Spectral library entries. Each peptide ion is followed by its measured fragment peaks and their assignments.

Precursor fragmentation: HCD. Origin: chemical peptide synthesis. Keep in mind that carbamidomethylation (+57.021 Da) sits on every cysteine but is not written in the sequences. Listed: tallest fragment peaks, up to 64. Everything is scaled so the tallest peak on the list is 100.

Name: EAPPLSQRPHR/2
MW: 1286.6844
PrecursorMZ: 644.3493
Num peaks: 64
112.087 2 immonium R-NH3
129.102 2
173.092 4 a2
175.119 40 y1
183.077 3 b2-H2O
196.145 2
197.128 4
201.087 6 b2
214.155 8
242.150 2
280.130 2 b3-H2O
298.141 2 b3
409.231 16 y3
465.765 2
466.260 2
474.241 3
474.745 6
487.268 7 y8-NH3++
495.783 3 y8++
514.295 10
522.770 11
523.271 58
526.792 2
535.304 4 y9-H2O++
535.797 80 y9-NH3++
544.310 85 y9++
571.320 5 y10-NH3++
579.828 72 y10++
605.325 2
611.787 2
612.308 8
614.333 2
620.334 2
626.340 3
626.836 5
627.325 5
634.836 5
635.343 100 precursor-H2O++
636.337 11
676.357 2 y5-NH3
679.390 3 int. PPLSQR
763.395 5 y6-NH3
780.423 3 y6
834.467 2
851.453 2
876.479 2 y7-NH3
879.461 6 b8
913.494 3
930.510 2
947.469 3
948.492 5
973.537 12 y8-NH3
984.521 2
990.559 7 y8
1044.533 4
1045.534 17
1070.583 3 y9-NH3
1085.593 6 a10
1086.582 2
1087.614 2 y9
1095.562 2 b10-H2O
1096.571 2 b10-H2O isotope
1113.580 24 b10
1131.595 3
Estimated confidence: 99%

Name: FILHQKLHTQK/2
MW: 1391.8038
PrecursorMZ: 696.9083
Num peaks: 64
110.071 46 immonium H
120.081 25 immonium F
126.091 11
129.102 34 y1-H2O
147.112 20 y1
189.124 13
223.155 12 int. LH-CO
230.115 12 int. TQ
233.164 100 a2
234.124 11
240.135 11
251.150 31 int. LH
257.161 21 y2-H2O
258.144 33 y2-NH3
261.159 88 b2
266.126 17 int. HQ
275.172 22 y2
349.157 10
376.218 59 y3
483.311 19
492.776 10
493.782 11
495.272 12 y4-H2O
501.287 20 y8-H2O++
507.306 9 int. LHQK
510.291 96 y8++
513.279 42 y4
528.337 12
549.323 13
557.830 15 y9-H2O++
558.328 17 y9-NH3++
559.831 12 b9++
566.833 82 y9++
597.312 16
608.355 12 y5-H2O
614.861 18 b10-H2O++
615.354 18 b10-NH3++
623.376 19 y10++
623.865 45 b10++
624.352 22
626.364 26 y5
632.860 30
633.370 12
639.358 26 b5
664.833 13
679.396 15
687.906 65 precursor-H2O++
688.406 69 precursor-NH3++
736.442 13 y6-H2O
754.453 42 y6
767.466 12 b6
847.482 11
862.530 24 b7-H2O
863.546 11
864.508 22 y7-H2O
865.494 37 y7-NH3
880.548 18 b7
882.514 44 y7
1001.565 10 y8-H2O
1017.606 16 b8
1019.573 61 y8
1118.662 10 b9
1132.663 35 y9
1133.652 22
Estimated confidence: 99%

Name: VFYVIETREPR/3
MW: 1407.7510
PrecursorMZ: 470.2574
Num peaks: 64
112.087 5 immonium R-NH3
120.081 98 immonium F
129.102 28
130.087 4
136.076 53 immonium Y
140.071 5
147.113 5
168.065 3
175.119 22 y1
183.149 8
185.165 6 int. VI-CO
203.102 12 int. ET-CO
211.144 18
213.160 3 int. VI
215.139 3 int. IE-CO
219.149 47 a2
231.097 3 int. ET
235.144 29 int. YV-CO
243.133 4 int. IE
247.144 10 b2
254.161 4 y2-H2O
255.144 8 y2-NH3
258.156 3 int. TR
263.139 14 int. YV
272.172 100 y2
283.144 18 int. FY-CO
310.174 6
311.139 12 int. FY
324.229 3
329.685 19 y5++
357.213 15
387.199 5 int. ETR
394.206 3 y6++
401.214 4 y3
410.205 4 b3
450.750 11 y7++
457.245 3
500.282 20 y8++
540.285 6 y4-NH3
581.814 46 y9++
601.329 3
629.317 4
641.336 11 y5-NH3
655.348 17 y10++
658.357 5 y5
700.395 4
727.373 5
728.391 7
745.385 3
762.413 9
770.381 18 y6-NH3
787.405 4 y6
839.430 9
840.448 8
863.461 19
883.464 20 y7-NH3
891.459 12
900.487 4 y7
903.429 5
909.483 4
982.532 7 y8-NH3
1006.525 3
1010.530 6
1038.523 6
Estimated confidence: 99%